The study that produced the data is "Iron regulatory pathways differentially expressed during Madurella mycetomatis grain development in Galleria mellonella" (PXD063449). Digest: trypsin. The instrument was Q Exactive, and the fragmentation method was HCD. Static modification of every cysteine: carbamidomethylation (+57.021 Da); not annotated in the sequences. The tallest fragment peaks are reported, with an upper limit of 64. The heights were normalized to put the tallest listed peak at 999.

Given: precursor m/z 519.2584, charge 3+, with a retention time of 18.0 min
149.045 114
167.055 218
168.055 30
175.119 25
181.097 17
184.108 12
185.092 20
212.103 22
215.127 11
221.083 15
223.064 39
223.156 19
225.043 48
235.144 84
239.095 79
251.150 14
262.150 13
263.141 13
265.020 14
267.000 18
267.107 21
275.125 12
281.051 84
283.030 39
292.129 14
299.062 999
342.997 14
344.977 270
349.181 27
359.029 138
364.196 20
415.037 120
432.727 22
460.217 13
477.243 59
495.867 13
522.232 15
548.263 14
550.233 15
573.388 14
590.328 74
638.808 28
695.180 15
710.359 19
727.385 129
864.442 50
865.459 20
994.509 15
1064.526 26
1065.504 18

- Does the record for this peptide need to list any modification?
  Modifications to report: none.

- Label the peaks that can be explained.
  y1 +R (175.119); y2 +S (262.150); y3 +S (349.181); y4 +Q (477.243); y5 +I (590.328); y6 +H (727.385); y6^2 (364.196); y7 +H (864.442); y7^2 (432.727); y9 +AE (1064.526); b2 +VY (263.141); y4-NH3 (460.217); y6-NH3 (710.359); b11-H2O^2 (638.808); a2 (235.144)

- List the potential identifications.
  - VYQTAEHHIQSSR [high]